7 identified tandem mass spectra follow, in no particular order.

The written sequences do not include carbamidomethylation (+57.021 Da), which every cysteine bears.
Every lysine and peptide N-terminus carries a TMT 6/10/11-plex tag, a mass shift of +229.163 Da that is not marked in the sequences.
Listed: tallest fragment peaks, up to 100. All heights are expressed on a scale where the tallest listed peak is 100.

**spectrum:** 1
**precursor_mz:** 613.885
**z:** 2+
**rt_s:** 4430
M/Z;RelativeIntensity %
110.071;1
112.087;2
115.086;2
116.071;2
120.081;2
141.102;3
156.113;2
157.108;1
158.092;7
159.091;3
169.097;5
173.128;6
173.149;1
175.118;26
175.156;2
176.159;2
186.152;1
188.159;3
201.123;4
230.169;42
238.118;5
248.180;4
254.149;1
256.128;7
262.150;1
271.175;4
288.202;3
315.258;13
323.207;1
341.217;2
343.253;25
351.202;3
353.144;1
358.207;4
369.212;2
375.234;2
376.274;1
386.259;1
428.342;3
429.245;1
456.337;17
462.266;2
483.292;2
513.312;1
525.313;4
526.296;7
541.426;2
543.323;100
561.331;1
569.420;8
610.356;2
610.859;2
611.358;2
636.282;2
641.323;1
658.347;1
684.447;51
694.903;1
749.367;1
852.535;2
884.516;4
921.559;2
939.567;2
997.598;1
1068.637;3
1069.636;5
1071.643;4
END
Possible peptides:
- LLIDPASLR (0.99)
Modified residues: only the fixed ones; Molecular formula: C53[13C]4H100N13[15N]O15; Theoretical neutral mass: 1225.7597 Da; Protein's organism: Mus musculus; Order not fixed by the main ion series: P5-A6
Assignments:
543.323,y5
684.447,b4
230.169,tag ion
175.118,y1
343.253,b1
456.337,b2
315.258,a1
569.420,b3
526.296,y5-NH3
256.128,PAS internal
158.092,y1-NH3
173.128,SL-CO internal
238.118,PAS-H2O internal
169.097,PA internal
884.516,y8
271.175,y2-NH3
525.313,y5-H2O
201.123,SL internal
358.207,y3-NH3
428.342,a2
288.202,y2
141.102,PA-CO internal
369.212,PASL internal
112.087,imm(R-NH3)
852.535,b6
375.234,y3
921.559,b7-H2O
541.426,a3
939.567,b7
658.347,y6
641.323,y6-NH3
429.245,y4-NH3
157.108,y1-H2O

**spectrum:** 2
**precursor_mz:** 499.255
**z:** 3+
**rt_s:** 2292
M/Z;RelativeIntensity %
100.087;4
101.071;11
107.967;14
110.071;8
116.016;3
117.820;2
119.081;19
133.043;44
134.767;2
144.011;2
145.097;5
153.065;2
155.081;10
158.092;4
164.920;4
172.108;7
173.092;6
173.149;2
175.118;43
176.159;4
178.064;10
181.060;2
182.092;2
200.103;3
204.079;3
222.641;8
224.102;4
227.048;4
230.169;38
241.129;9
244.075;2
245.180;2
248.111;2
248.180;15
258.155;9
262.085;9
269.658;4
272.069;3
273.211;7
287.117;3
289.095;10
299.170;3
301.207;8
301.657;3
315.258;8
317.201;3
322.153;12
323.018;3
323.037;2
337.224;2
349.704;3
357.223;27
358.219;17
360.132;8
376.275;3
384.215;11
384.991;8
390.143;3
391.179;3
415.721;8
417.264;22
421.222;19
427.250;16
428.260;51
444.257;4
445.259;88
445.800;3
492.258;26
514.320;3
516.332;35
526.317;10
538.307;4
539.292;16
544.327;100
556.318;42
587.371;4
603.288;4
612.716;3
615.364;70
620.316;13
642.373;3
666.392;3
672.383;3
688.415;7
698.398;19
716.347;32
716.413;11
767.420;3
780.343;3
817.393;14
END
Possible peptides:
- AGSVATCQAVM(ox)R (0.99)
Modified residues: oxidation on M11; Molecular formula: C57[13C]4H107N18[15N]O20S2; Theoretical neutral mass: 1494.7486 Da; Protein's organism: Mus musculus; Order not fixed by the main ion series: G2-S3
Assignments:
544.327,b4
445.259,b3
615.364,b5
428.260,y4-CH4SO
133.043,imm(C(cam))
175.118,y1
556.318,y5-CH4SO
230.169,tag ion
516.332,a4
716.347,y6-CH4SO
357.223,y3-CH4SO
492.258,y4
417.264,a3
698.398,b6-H2O
421.222,y3
427.250,b3-H2O
817.393,y7-CH4SO
620.316,y5
322.153,y2
716.413,b6
101.071,imm(Q)
526.317,b4-H2O
155.081,AT-H2O internal
289.095,CQ internal
262.085,TC internal
258.155,y2-CH4SO
301.207,b1
360.132,CQA internal
688.415,a6
172.108,QA-CO internal
273.211,a1
173.092,AT internal
145.097,AT-CO internal
158.092,y1-NH3
587.371,a5
603.288,y5-NH3
390.143,TCQ internal
780.343,y6
200.103,QA internal
299.170,QAV internal
244.075,TC-H2O internal
153.065,y2-NH3 2+

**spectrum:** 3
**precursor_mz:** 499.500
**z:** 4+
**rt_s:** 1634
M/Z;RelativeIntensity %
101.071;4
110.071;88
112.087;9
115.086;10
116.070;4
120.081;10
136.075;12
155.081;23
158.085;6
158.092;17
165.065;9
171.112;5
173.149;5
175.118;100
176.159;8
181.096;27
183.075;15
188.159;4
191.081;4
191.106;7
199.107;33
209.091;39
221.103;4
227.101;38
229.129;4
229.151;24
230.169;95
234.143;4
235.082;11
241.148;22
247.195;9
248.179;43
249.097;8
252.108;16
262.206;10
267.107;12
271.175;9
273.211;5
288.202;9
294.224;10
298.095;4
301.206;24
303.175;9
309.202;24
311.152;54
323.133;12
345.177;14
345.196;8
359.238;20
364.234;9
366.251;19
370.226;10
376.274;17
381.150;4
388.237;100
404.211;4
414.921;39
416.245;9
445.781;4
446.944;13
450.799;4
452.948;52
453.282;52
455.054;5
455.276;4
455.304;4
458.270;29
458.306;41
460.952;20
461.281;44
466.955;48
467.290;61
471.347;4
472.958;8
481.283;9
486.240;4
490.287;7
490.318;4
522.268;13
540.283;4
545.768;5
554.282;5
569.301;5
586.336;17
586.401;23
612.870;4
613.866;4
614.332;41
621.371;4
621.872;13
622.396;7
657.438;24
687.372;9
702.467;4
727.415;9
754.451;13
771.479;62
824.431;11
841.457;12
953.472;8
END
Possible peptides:
- ASPELNHEHTQSM(ox)LR (0.99)
Modified residues: oxidation on M13; Molecular formula: C80[13C]4H136N25[15N]O28S; Theoretical neutral mass: 1993.9843 Da; Protein's organism: Mus musculus; Order not fixed by the main ion series: P3-E4, H7-E8, H9-Q11, S12-M13
Assignments:
175.118,y1
388.237,b2
230.169,tag ion
110.071,imm(H)
614.332,b4
458.270,y4-CH4SO
301.206,b1
158.092,y1-NH3
586.336,a4
522.268,y4
841.457,b6
824.431,b6-NH3
370.226,b2-H2O
271.175,y2-NH3
727.415,b5
112.087,imm(R-NH3)
288.202,y2
687.372,y6-CH4SO
953.472,y8-CH4SO
554.282,b8 2+
273.211,a1
545.768,b8-NH3 2+
101.071,imm(Q)
381.150,NHE internal

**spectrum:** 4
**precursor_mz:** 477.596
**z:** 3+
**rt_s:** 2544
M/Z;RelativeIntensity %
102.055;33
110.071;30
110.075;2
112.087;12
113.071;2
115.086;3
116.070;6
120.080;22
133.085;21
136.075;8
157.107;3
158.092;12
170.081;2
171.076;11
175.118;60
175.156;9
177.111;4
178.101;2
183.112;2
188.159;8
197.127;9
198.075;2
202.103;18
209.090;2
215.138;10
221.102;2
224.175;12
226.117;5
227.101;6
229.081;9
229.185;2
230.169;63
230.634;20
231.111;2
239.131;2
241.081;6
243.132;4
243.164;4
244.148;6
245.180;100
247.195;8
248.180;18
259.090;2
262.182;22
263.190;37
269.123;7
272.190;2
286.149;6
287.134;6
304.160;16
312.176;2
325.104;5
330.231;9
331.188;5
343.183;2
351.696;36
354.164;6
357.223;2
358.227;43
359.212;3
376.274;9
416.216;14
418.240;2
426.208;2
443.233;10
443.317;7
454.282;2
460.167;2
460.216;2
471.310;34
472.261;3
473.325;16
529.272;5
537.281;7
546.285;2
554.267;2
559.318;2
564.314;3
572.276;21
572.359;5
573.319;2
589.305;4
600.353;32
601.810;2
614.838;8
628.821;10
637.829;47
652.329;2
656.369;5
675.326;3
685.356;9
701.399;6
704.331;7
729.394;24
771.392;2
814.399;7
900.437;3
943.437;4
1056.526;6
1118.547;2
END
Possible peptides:
- QLEELERER (0.99)
Modified residues: only the fixed ones; Molecular formula: C57[13C]4H104N17[15N]O21; Theoretical neutral mass: 1429.7728 Da; Protein's organism: Mus musculus; Order not fixed by the main ion series: none
Assignments:
230.169,tag ion
175.118,y1
358.227,b1
351.696,y5 2+
471.310,b2
102.055,imm(E)
600.353,b3
729.394,b4
572.276,y4-NH3
230.634,y3 2+
304.160,y2
416.216,y6 2+
158.092,y1-NH3
112.087,imm(R-NH3)
443.233,y3-NH3
330.231,a1
685.356,y5-NH3
814.399,y6-NH3
537.281,y8 2+
443.317,a2
286.149,y2-H2O
287.134,y2-NH3
1056.526,y8-NH3
701.399,a4
572.359,a3
589.305,y4
943.437,y7-NH3
157.107,y1-H2O
564.314,b7 2+
343.183,y5-NH3 2+
454.282,b2-NH3

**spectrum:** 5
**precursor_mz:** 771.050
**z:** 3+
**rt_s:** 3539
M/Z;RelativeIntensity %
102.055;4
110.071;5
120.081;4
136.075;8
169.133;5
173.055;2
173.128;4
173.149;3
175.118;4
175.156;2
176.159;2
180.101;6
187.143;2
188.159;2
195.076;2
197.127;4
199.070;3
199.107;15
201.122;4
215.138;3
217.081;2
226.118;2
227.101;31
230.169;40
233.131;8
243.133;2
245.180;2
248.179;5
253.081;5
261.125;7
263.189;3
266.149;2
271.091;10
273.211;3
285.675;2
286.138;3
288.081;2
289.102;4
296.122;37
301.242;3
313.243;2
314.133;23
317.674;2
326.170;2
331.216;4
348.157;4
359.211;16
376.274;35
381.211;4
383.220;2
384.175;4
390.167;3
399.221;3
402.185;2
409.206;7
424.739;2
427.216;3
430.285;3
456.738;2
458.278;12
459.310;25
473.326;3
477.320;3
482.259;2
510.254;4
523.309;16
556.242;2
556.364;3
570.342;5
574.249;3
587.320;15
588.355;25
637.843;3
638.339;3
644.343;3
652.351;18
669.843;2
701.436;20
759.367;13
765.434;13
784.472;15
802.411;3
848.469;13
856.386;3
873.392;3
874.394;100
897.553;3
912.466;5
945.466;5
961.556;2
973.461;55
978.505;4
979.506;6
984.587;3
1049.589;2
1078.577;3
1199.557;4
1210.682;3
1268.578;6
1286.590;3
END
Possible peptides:
- EVEGDDVPESIM(ox)LEM(ox)K (0.99)
Modified residues: oxidation on M12 and oxidation on M15; Molecular formula: C92[13C]8H165N19[15N]2O36S2; Theoretical neutral mass: 2310.1377 Da; Protein's organism: Mus musculus; Order not fixed by the main ion series: P8-E9
Assignments:
874.394,b6
973.461,b7
230.169,tag ion
296.122,PES-H2O internal
376.274,y1
227.101,PE internal
588.355,y3-CH4SO
459.310,y2-CH4SO
314.133,PES internal
701.436,y4-CH4SO
652.351,y3
359.211,b1
523.309,y2
587.320,b3
199.107,PE-CO internal
759.367,b5
765.434,y4
848.469,y5-CH4SO
458.278,b2
233.131,IM(ox)-CO internal
261.125,IM(ox) internal
1268.578,b10-H2O
912.466,y5
945.466,a7
169.133,VP-CO internal
197.127,VP internal
331.216,a1
173.128,SI-CO internal
348.157,SIM(ox) internal
201.122,SI internal
1199.557,b9
102.055,imm(E)
390.167,M(ox)LE internal
286.138,VEG internal
644.343,b4
430.285,a2
215.138,LE-CO internal
856.386,b6-H2O
427.216,PESI internal
199.070,ES-H2O internal
638.339,y9-CH4SO 2+ isotope
637.843,y9-CH4SO 2+
574.249,PESIM(ox) internal
1286.590,b10
243.133,LE internal
288.081,GDD internal
669.843,y9 2+
326.170,VPE internal
961.556,y6-CH4SO
456.738,y5 2+
424.739,y5-CH4SO 2+
383.220,y4 2+
173.055,GD internal
217.081,ES internal
317.674,y3-H2O 2+

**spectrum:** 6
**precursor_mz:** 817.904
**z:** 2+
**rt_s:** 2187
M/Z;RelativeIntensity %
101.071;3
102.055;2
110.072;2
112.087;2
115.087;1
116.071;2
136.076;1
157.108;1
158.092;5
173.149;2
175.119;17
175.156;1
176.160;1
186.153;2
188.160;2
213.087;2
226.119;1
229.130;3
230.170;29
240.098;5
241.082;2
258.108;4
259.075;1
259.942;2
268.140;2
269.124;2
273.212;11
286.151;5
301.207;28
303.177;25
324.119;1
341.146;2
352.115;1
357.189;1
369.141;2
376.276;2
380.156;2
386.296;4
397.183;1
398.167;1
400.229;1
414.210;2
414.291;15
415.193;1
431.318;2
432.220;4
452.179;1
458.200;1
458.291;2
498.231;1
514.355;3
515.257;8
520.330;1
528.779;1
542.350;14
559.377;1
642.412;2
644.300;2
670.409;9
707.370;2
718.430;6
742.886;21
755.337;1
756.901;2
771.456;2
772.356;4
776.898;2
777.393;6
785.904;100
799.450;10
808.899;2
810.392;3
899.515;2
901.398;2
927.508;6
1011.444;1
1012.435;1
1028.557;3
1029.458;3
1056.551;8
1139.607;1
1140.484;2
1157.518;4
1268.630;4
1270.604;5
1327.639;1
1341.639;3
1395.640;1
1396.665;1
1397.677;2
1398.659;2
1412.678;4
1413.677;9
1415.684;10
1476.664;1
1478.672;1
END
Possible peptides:
- ALQQEQEM(ox)EQR (0.99)
Modified residues: oxidation on M8; Molecular formula: C63[13C]4H112N19[15N]O25S; Theoretical neutral mass: 1633.7933 Da; Protein's organism: Mus musculus; Order not fixed by the main ion series: none
Assignments:
785.904,p-CH4SO 2+
230.170,tag ion
301.207,b1
303.177,y2
175.119,y1
414.291,b2
542.350,b3
273.212,a1
799.450,b5
670.409,b4
515.257,y4-CH4SO
1056.551,b7
927.508,b6
1270.604,y10-CH4SO
286.151,y2-NH3
158.092,y1-NH3
1157.518,y9-CH4SO
386.296,a2
772.356,y6-CH4SO
432.220,y3
1268.630,b9-CH4SO
1029.458,y8-CH4SO
1028.557,a7
514.355,a3
101.071,imm(Q)
642.412,a4
901.398,y7-CH4SO
112.087,imm(R-NH3)
414.210,y3-H2O
899.515,a6
771.456,a5
644.300,y5-CH4SO
808.899,p-H2O 2+
102.055,imm(E)
157.108,y1-H2O
415.193,y3-NH3

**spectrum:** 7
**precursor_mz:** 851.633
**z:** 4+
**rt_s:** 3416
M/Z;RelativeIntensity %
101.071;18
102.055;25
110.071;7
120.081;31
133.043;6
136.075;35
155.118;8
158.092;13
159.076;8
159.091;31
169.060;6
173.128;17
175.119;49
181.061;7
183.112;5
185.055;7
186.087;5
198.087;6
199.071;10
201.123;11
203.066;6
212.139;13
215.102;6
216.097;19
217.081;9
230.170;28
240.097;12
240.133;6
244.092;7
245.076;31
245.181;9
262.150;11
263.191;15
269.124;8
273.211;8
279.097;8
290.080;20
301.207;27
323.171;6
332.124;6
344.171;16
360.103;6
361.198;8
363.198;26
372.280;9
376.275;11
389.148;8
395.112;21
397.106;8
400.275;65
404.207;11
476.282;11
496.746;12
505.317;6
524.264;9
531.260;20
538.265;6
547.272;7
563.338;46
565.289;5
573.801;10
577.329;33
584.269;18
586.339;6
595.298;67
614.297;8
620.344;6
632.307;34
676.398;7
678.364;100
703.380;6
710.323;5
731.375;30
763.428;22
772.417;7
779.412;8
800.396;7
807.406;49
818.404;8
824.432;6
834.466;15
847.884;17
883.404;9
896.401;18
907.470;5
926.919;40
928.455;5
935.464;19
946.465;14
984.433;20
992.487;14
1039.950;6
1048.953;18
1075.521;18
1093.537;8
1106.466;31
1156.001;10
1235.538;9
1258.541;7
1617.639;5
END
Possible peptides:
- AVYDEQGTVDEDSAGLNQDRDWDAYWR (0.99)
Modified residues: only the fixed ones; Molecular formula: C144[13C]4H212N39[15N]O53; Theoretical neutral mass: 3402.5228 Da; Protein's organism: Mus musculus; Order not fixed by the main ion series: G15-D19, R20-D21
Assignments:
678.364,b4
595.298,y4
400.275,b2
807.406,b5
175.119,y1
563.338,b3
926.919,y15 2+
136.075,imm(Y)
245.076,DE internal
159.091,imm(W)
1106.466,y18 2+
230.170,tag ion
301.207,b1
102.055,imm(E)
984.433,y16 2+
935.464,b6
216.097,SAG internal
896.401,y6
1048.953,y17 2+
101.071,imm(Q)
1075.521,b8-H2O
584.269,y8 2+
847.884,y13 2+
173.128,TV-CO internal
344.171,y2-NH3
992.487,b7
158.092,y1-NH3
201.123,TV internal
1156.001,y19 2+
217.081,DE-CO internal
524.264,y3
372.280,a2
883.404,y14 2+
779.412,a5
361.198,y2
273.211,a1
279.097,YD internal
159.076,GT internal
1093.537,b8
244.092,QD internal
185.055,DS-H2O internal
198.087,SAG-H2O internal
360.103,DED internal
203.066,DS internal
215.102,VD internal
1039.950,y17-H2O 2+
907.470,a6
183.112,TV-H2O internal
186.087,QG internal
710.323,y5

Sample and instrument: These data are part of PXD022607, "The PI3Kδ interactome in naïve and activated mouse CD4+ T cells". The sample is from Mus musculus. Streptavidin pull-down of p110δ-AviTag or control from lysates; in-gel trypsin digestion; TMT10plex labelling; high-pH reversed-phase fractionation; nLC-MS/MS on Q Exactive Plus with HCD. Sample details: material: CD4+ T cell blasts; extract: streptavidin affinity purification; mixed: p110δ-AviTag vs control pull-down, unstimulated vs TCR-stimulated. Peptides were produced with trypsin as the protease. Acquired on Q Exactive Plus with HCD.